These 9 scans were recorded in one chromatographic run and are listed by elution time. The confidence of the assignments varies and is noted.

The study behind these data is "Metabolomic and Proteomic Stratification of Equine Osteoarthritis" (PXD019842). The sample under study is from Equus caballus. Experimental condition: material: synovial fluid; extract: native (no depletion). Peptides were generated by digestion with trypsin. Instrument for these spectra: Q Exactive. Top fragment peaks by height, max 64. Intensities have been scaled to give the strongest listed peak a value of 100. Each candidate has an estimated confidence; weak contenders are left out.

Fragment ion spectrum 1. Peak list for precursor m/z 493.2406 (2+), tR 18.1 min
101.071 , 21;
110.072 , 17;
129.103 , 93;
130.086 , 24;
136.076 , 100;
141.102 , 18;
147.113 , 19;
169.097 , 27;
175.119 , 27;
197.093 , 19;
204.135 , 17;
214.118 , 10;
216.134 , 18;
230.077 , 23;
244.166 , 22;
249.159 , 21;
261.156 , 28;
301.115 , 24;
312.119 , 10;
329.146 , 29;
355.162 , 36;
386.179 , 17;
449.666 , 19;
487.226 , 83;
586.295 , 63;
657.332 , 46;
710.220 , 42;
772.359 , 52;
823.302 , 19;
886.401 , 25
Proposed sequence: VNDAVTND[Dehydrated]R, probability 0.85 or anything else, probability 0.15
Annotated peaks: y1 at 175.119, b2-NH3 at 197.093, b2 at 214.118, int NDA at 301.115, b3-NH3 at 312.119, b3 at 329.146, y3 at 386.179, y4 at 487.226, y5 at 586.295, y6 at 657.332, y7 at 772.359, y8 at 886.401

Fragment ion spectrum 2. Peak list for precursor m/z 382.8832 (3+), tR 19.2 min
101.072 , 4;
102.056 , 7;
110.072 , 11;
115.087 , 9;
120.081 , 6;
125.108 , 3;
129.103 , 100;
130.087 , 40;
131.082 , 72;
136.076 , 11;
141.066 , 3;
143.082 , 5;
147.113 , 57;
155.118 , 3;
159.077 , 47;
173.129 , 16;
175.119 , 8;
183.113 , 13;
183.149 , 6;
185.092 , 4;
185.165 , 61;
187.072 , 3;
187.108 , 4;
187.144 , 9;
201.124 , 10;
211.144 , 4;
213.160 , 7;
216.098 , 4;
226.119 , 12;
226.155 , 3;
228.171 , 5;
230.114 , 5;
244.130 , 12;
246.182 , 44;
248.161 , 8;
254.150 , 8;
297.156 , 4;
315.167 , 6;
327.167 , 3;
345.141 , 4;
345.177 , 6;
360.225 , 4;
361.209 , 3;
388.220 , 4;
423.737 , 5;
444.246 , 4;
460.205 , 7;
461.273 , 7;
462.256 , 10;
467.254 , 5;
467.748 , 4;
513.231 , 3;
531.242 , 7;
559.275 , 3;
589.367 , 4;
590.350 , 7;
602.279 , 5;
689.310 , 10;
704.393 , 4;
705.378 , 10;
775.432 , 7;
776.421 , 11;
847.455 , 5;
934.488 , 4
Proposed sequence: VLSAADKTN[Deamidated]VK, probability 0.75 or anything else, probability 0.25
Annotated peaks: y1-H2O at 129.103, y1-NH3 at 130.087, y1 at 147.113, a2 at 185.165, b2 at 213.160, y2-H2O at 228.171, int SAA at 230.114, y2 at 246.182, int ADK at 315.167, int DKT-H2O at 327.167, int SAAD at 345.141, int DKT at 345.177, y3 at 361.209, y4-H2O at 444.246, int DKTN[Deamidated] at 460.205, y4 at 462.256, y9²⁺ at 467.748, y5 at 590.350, y6 at 705.378, y7 at 776.421, y8 at 847.455, y9 at 934.488

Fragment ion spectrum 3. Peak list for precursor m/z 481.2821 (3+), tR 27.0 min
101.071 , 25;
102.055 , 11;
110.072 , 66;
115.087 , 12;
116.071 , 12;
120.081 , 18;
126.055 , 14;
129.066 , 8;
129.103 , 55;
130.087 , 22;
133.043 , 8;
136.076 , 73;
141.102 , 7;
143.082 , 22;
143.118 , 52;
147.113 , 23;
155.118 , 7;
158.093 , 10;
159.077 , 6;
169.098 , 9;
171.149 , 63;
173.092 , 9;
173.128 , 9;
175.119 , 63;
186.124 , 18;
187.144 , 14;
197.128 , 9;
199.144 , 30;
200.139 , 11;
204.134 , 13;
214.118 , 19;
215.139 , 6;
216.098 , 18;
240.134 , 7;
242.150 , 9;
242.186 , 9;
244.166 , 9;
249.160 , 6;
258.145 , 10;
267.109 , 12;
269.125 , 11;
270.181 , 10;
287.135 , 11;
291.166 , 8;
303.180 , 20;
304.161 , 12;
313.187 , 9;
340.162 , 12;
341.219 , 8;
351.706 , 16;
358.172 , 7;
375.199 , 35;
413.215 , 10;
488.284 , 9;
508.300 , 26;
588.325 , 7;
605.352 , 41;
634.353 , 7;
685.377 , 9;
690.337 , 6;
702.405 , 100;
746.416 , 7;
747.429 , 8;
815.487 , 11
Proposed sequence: AVAVRQDQVNTLK, probability 0.75 or anything else, probability 0.25
Annotated peaks: y1-NH3 at 130.087, a2 at 143.118, y1 at 147.113, b3 at 242.150, b5²⁺ at 249.160, b6²⁺ at 313.187, b4 at 341.219, y6²⁺ at 351.706, y6-NH3 at 685.377, y6 at 702.405

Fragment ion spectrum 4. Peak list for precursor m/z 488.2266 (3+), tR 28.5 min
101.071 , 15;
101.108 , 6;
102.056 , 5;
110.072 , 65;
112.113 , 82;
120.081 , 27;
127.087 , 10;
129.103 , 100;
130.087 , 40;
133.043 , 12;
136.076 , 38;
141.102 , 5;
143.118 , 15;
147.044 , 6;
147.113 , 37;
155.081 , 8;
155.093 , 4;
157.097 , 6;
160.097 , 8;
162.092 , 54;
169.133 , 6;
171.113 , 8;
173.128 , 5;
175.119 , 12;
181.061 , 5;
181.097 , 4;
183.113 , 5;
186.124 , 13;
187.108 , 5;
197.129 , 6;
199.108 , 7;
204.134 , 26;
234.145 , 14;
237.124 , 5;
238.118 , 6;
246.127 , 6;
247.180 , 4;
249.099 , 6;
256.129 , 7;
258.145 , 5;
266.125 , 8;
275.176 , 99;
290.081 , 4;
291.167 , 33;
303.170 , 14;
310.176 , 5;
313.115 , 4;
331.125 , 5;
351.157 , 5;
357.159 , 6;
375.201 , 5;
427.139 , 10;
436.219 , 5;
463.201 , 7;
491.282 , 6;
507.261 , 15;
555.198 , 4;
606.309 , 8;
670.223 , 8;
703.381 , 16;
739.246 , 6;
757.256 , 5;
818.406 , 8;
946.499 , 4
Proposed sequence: [Delta:H(2)C(2)]-YIC[Carbamidomethyl]EHQDSISGK, probability 0.90
Annotated peaks: immonium Q at 101.071, immonium K at 101.108, immonium E at 102.056, immonium H at 110.072, y1-H2O at 129.103, y1-NH3 at 130.087, immonium C(cam) at 133.043, immonium Y at 136.076, y1 at 147.113, a1 at 162.092, y2-H2O at 186.124, y2-NH3 at 187.108, y2 at 204.134, int ISG at 258.145, int HQ at 266.125, a2 at 275.176, int C[Carbamidomethyl]E at 290.081, y3 at 291.167, b2 at 303.170, int QDS-H2O at 313.115, int QDS at 331.125, int C[Carbamidomethyl]EH at 427.139, y8²⁺ at 436.219, b3 at 463.201, y5 at 491.282, int C[Carbamidomethyl]EHQ at 555.198, y6 at 606.309

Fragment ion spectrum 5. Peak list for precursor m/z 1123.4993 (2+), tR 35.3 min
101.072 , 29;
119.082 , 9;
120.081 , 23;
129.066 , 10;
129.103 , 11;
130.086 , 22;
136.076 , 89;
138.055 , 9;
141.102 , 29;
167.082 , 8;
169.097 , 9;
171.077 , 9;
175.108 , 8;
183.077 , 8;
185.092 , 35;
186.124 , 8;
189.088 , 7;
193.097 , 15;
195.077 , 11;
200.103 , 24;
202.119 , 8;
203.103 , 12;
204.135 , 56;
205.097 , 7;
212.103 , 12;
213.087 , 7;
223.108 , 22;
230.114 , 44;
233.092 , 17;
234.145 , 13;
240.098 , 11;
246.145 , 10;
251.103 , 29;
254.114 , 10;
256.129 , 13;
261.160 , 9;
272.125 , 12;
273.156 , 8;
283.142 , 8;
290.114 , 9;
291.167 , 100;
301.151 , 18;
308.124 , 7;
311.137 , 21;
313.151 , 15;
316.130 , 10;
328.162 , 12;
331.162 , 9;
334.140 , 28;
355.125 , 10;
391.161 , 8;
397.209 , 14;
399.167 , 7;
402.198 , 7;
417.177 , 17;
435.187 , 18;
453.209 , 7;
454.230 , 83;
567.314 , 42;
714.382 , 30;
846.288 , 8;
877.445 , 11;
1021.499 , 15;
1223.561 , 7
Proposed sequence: unassigned

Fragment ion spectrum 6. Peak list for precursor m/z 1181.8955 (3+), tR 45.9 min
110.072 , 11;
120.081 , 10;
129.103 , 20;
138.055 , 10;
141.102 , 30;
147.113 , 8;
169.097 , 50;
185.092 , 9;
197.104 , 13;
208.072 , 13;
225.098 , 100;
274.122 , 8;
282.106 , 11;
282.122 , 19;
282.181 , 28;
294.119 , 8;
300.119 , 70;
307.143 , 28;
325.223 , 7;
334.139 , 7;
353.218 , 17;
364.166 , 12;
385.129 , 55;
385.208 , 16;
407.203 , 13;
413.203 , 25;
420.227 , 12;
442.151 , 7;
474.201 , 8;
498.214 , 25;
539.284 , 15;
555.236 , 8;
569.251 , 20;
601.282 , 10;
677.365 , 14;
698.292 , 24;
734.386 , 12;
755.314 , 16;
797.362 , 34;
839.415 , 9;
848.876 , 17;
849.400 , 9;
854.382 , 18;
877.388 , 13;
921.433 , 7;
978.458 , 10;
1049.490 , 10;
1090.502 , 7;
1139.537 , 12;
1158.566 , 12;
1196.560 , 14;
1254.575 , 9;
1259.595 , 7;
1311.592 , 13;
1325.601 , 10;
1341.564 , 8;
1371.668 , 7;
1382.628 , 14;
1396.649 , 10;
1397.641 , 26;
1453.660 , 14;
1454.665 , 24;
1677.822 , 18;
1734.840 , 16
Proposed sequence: SHC[Carbamidomethyl]IAEVKEDDLPSDLPALAADFAEDK[Carbamidomethyl]EIC[Carbamidomethyl]K, probability 0.15 or SHC[Carbamidomethyl]IAEVKEDDLPSDLPALAADFAEDKE[Carbamidomethyl]IC[Carbamidomethyl]K, probability 0.10 or SHC[Carbamidomethyl]IAEVK[Carbamidomethyl]EDDLPSDLPALAADFAEDKEIC[Carbamidomethyl]K, probability 0.10 or SHC[Carbamidomethyl]IAEVKEDDLPSDLPALAADFAED[Carbamidomethyl]KEIC[Carbamidomethyl]K, probability 0.10 or anything else, probability 0.55
These differ only in where the modification sits.
Annotated peaks (first sequence): immonium H at 110.072, immonium F at 120.081, y1-H2O at 129.103, int PA-CO at 141.102, y1 at 147.113, int PA at 169.097, int PS at 185.092, a2 at 197.104, b2 at 225.098, int C[Carbamidomethyl]I at 274.122, int LPA at 282.181, int PSD at 300.119, y2 at 307.143, int ADF at 334.139, int PALA at 353.218, b3 at 385.129, int DLPS at 413.203, y3 at 420.227, int C[Carbamidomethyl]IAE at 474.201, b4 at 498.214, int PALAAD at 539.284, b5 at 569.251, b6 at 698.292, y5 at 734.386, b7 at 797.362, b15²⁺ at 848.876, y7 at 978.458, y8 at 1049.490, y9 at 1196.560, y10 at 1311.592, y11 at 1382.628, b26-H2O²⁺ at 1396.649, b12 at 1397.641, y12 at 1453.660, y12+i at 1454.665, y15 at 1734.840

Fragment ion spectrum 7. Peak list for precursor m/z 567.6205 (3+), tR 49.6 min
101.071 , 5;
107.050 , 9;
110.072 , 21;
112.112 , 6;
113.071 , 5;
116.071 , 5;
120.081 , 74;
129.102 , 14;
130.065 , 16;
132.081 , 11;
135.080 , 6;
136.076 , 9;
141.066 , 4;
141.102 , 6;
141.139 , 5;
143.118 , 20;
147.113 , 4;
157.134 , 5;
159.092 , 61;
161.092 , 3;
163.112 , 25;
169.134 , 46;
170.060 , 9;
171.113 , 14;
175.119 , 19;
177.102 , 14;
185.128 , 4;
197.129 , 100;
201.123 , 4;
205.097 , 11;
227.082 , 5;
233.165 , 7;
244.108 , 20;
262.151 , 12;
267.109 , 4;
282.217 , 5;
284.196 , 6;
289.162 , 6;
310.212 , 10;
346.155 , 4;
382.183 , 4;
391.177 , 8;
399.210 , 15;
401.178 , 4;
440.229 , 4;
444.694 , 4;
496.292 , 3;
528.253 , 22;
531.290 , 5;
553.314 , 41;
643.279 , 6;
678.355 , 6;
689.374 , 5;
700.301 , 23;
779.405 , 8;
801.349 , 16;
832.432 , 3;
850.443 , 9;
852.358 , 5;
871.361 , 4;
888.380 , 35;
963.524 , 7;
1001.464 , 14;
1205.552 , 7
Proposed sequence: [Delta:H(2)C(2)]-LGIWGFLSTGDEHSR, probability 0.90
Annotated peaks: immonium H at 110.072, a1 at 112.112, immonium F at 120.081, int GI-CO at 143.118, immonium W at 159.092, a2 at 169.134, int GI at 171.113, y1 at 175.119, int GF-CO at 177.102, b2 at 197.129, int LS at 201.123, int GF at 205.097, int WG at 244.108, y2 at 262.151, int EH at 267.109, a3 at 282.217, b3 at 310.212, y3-NH3 at 382.183, int WGF at 391.177, y3 at 399.210, y7²⁺ at 401.178, y8²⁺ at 444.694, b4 at 496.292, y4 at 528.253, b5 at 553.314, y5 at 643.279, y6 at 700.301, y7 at 801.349, y8-NH3 at 871.361, y8 at 888.380, y9 at 1001.464, y11 at 1205.552

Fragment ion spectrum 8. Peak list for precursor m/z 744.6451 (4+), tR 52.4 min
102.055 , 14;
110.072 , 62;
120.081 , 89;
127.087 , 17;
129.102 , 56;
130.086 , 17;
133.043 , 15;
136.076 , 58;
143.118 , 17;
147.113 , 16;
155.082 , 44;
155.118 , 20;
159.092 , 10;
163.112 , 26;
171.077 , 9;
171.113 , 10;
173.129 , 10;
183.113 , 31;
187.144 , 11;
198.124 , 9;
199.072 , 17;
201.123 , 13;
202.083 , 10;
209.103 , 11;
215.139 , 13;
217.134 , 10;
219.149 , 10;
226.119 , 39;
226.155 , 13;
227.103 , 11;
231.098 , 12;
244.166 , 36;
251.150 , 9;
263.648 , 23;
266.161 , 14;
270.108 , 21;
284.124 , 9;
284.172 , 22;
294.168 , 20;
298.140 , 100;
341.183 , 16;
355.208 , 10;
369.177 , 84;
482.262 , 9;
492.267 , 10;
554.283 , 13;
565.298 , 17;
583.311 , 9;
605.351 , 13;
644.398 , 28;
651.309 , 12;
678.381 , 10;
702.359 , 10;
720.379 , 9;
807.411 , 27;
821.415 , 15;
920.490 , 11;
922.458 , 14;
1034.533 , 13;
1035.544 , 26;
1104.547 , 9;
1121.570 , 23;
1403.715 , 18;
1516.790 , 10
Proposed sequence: [Delta:H(2)C(2)]-VGDALTLAVGHLDDLPGALSNLSDLHAHK, probability 0.85 or anything else, probability 0.15
Annotated peaks: immonium H at 110.072, int PG-CO at 127.087, y1-H2O at 129.102, y1-NH3 at 130.086, int AV-CO at 143.118, y1 at 147.113, int PG at 155.082, a2 at 155.118, int AV at 171.113, int LS-CO at 173.129, b2 at 183.113, int LT-CO at 187.144, int LS at 201.123, int SN at 202.083, int HA at 209.103, int LT at 215.139, int PGA at 226.119, int HL at 251.150, y2-H2O at 266.161, y2 at 284.172, b3 at 298.140, a4 at 341.183, y3 at 355.208, b4 at 369.177, b5 at 482.262, y4 at 492.267, b6-H2O at 565.298, b6 at 583.311, y5 at 605.351, b7-H2O at 678.381, b14²⁺ at 702.359, y6 at 720.379, y7 at 807.411, y8 at 920.490, y9 at 1034.533, y10-NH3 at 1104.547, y10 at 1121.570, b14 at 1403.715, b15 at 1516.790

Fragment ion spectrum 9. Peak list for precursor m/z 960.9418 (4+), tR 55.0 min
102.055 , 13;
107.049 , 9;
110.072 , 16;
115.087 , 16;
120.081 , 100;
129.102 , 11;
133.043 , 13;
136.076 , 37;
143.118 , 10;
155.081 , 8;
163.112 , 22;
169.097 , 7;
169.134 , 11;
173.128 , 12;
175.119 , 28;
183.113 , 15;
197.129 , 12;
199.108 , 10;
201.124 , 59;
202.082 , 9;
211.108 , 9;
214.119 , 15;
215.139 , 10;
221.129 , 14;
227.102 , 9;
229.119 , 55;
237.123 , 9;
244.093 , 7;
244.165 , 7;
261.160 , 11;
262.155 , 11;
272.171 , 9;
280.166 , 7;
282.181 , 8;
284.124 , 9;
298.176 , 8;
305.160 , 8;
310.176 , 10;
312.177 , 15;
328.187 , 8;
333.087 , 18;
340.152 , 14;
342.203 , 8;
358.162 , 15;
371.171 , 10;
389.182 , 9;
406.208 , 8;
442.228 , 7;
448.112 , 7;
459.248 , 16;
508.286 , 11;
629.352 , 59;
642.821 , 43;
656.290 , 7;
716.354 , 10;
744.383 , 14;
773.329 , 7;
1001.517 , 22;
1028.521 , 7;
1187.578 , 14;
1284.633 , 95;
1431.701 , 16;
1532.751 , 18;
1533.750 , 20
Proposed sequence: EVVNSEDGSDC[Carbamidomethyl]GDAVELDLFRTFPGEGSLDGLFHR selected as M+1, probability 0.80 or EVVN[Deamidated]SEDGSDC[Carbamidomethyl]GDAVELDLFRTFPGEGSLDGLFHR, probability 0.10
A deamidated peptide is hard to tell from a heavier isotope of the unmodified one.
Annotated peaks (first sequence): a1 at 102.055, immonium H at 110.072, immonium F at 120.081, immonium C(cam) at 133.043, int PG at 155.081, y1 at 175.119, a2 at 201.124, int NS at 202.082, b2-H2O at 211.108, int VN at 214.119, b2 at 229.119, int GDA at 244.093, int LF at 261.160, int PGE at 284.124, b3-H2O at 310.176, y2 at 312.177, b3 at 328.187, int DC[Carbamidomethyl]G at 333.087, int ELD-H2O at 340.152, int VEL at 342.203, int ELD at 358.162, b4 at 442.228, int DC[Carbamidomethyl]GD at 448.112, y3 at 459.248, y5 at 629.352, y12²⁺ at 642.821, y13²⁺ at 716.354, y6 at 744.383, b7 at 773.329, y9 at 1001.517, y11 at 1187.578, y12 at 1284.633, y13 at 1431.701, y14 at 1532.751, y14+i at 1533.750